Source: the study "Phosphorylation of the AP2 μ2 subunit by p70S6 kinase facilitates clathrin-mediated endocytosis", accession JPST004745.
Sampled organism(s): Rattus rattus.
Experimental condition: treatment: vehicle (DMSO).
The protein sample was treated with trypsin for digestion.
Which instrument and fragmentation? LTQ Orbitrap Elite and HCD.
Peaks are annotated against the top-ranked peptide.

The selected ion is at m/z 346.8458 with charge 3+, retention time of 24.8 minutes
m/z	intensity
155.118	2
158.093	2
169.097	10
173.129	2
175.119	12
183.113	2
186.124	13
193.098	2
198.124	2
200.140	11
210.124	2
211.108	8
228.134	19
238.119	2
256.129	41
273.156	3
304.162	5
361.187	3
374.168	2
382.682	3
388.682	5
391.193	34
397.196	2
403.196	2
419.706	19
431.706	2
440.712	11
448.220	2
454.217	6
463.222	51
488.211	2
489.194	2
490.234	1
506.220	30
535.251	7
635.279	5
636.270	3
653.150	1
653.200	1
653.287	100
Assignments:
y1 +R 175.12
y2 +E 304.16
y3 +S 391.19
y4 +D 506.22
y5 +F 653.29
y6²⁺ +K[Carbamidomethyl] 419.71
y7²⁺ +S 463.22
y1-NH3 158.09
y3-NH3 374.17
y4-H2O 488.21
y4-NH3 489.19
y5-H2O 635.28
y7-H2O²⁺ 454.22
b2-H2O 183.11
a2 173.13
internal SK[Carbamidomethyl] 273.16
internal K[Carbamidomethyl]FD 448.22
internal SK[Carbamidomethyl]FD 535.25
ID: LSK[Carbamidomethyl]FDSER
Confidence in the match: high, 90%
Calculated mass: 1037.5142 Da
Explained intensity: 66%
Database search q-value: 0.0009
Source protein: AP-2 complex subunit mu (Ap2m1, P84092)
Protein positions: 254-261
Order taken from the database: none